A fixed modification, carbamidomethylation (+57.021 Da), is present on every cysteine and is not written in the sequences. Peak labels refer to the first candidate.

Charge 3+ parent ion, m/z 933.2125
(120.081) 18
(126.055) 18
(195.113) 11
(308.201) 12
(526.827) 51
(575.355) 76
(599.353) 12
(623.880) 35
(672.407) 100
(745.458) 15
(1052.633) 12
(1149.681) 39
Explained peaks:
ion	m/z
y7	745.458
y10^2 +PPL	526.827
y11^2 +P	575.355
y12^2 +P	623.880
y13^2 +P	672.407
PP internal	195.113
PPPPPL internal	599.353
Best hit: DIPAPSPPLPLLSGVPPPPPLPPPPPIK
Confidence in the match: uncertain, 60%
Alternative assignments: something else, uncertain, 40%
Measured neutral mass: 2796.616 Da

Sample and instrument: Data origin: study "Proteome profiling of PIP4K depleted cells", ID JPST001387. The sample was prepared from Homo sapiens. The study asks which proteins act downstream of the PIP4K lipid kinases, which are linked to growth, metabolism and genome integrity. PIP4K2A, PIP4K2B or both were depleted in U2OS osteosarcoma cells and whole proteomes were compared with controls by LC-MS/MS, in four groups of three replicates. Experimental condition: strain: U2OS; material: cells. The enzyme used for digestion was trypsin. Source instrument: Q Exactive.